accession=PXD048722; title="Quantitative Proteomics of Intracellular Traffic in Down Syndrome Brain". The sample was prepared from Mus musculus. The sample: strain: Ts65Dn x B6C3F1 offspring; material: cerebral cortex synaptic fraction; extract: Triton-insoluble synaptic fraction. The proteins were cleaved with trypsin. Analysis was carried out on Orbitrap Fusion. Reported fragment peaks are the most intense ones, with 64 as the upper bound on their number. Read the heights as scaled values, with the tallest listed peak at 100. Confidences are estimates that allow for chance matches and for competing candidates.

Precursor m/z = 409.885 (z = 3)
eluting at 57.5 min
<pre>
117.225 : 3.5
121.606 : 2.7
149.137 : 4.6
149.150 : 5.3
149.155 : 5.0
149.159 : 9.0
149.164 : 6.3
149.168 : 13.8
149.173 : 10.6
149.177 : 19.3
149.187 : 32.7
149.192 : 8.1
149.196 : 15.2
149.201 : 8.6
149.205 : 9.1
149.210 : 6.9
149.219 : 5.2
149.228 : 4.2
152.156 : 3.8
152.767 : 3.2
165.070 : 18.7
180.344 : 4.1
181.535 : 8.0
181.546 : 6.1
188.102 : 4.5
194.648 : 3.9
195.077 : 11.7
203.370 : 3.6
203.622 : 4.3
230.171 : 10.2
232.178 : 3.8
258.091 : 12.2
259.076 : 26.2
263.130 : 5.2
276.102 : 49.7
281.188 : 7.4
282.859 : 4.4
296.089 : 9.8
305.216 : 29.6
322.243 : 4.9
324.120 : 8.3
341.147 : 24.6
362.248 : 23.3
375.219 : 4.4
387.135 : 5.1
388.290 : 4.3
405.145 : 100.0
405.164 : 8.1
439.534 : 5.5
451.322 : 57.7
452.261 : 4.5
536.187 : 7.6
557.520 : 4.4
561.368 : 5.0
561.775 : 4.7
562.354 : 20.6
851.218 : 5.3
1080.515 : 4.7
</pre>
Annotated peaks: 405.145 (b3) | 451.322 (y1) | 276.102 (b2) | 305.216 (intact tag) | 259.076 (b2-NH3) | 341.147 (b3-CH4SO) | 562.354 (y2-NH3) | 258.091 (b2-H2O) | 536.187 (b4) | 387.135 (b3-H2O) | 561.368 (y2-H2O)
Best candidate: M(+15.99)QEMLQK(+304.21) (prob. 0.95)
Theoretical neutral mass: 1226.6324 Da; Share of listed intensity explained: 48%; Backbone bonds with an ion: 4 of 6; Protein match: Septin-5 (Septin5, Q9Z2Q6); Organism: Mus musculus; Observed mass: 1226.633 Da; Order taken from the database: M1-Q2, L5-Q6